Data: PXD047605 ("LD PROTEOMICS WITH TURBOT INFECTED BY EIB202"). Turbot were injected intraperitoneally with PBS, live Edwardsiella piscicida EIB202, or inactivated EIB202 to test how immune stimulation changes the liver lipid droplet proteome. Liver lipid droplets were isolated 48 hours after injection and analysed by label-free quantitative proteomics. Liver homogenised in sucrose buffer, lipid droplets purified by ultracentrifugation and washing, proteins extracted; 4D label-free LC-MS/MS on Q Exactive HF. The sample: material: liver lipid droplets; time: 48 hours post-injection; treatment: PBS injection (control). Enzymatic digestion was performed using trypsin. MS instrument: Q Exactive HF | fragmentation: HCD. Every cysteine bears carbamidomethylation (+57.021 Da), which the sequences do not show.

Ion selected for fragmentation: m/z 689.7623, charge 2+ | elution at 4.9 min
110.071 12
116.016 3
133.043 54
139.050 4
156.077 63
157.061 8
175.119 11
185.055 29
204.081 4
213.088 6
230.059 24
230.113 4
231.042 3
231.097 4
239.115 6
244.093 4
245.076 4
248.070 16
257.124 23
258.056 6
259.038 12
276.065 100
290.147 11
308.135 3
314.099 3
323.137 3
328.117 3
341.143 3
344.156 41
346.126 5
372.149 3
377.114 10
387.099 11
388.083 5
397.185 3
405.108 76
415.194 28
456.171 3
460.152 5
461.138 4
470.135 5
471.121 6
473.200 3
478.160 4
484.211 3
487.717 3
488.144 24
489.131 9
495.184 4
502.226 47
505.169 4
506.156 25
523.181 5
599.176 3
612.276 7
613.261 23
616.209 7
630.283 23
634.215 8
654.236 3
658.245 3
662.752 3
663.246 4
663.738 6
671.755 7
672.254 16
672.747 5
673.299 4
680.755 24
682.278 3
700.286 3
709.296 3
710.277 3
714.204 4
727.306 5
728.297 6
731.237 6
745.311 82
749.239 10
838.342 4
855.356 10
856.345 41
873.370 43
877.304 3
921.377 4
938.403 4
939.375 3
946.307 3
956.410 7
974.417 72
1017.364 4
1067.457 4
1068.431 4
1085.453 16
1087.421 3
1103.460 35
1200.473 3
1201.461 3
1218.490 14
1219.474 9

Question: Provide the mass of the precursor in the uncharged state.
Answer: A neutral mass of 1377.510 Da follows from (m/z − 1.00728) × 2.

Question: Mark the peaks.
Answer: 156.08 [y1 +H]; 257.12 [y2 +T]; 344.16 [y3 +S]; 415.19 [y4 +A]; 502.23 [y5 +S]; 630.28 [y6 +Q]; 745.31 [y7 +D]; 873.37 [y8 +Q]; 974.42 [y9 +T]; 487.72 [y9++]; 1103.46 [y10 +E]; 1218.49 [y11 +D]; 276.07 [b2 +CD]; 405.11 [b3 +E]; 506.16 [b4 +T]; 634.22 [b5 +Q]; 749.24 [b6 +D]; 877.30 [b7 +Q]; 239.12 [y2-H2O]; 397.19 [y4-H2O]; 484.21 [y5-H2O]; 612.28 [y6-H2O]; 613.26 [y6-NH3]; 727.31 [y7-H2O]; 855.36 [y8-H2O]; 856.35 [y8-NH3]; 956.41 [y9-H2O]; 1085.45 [y10-H2O]; 1200.47 [y11-H2O]; 1201.46 [y11-NH3]; 258.06 [b2-H2O]; 387.10 [b3-H2O]; 488.14 [b4-H2O]; 616.21 [b5-H2O]; 731.24 [b6-H2O]; 1017.36 [b9-H2O]; 133.04 [a1]; 248.07 [a2]; 377.11 [a3]; 478.16 [a4]; 680.76 [parent-H2O++]; 213.09 [int. ET-H2O]; 230.11 [int. TQ]; 231.10 [int. ET]; 244.09 [int. QD]; 245.08 [int. DE]; 346.13 [int. DET]; 372.15 [int. QDQ]; 473.20 [int. TQDQ]; 110.07 [H immonium]

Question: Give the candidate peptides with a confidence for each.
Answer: CDETQDQSASTH (secure, 99%)

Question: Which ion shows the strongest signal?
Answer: The ion at m/z 276.065 is b2, corresponding to the first 2 residues (CD), charge 1+.

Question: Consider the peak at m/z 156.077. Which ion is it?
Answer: Identity of m/z 156.077: y1 - the last residue (H), charge 1+.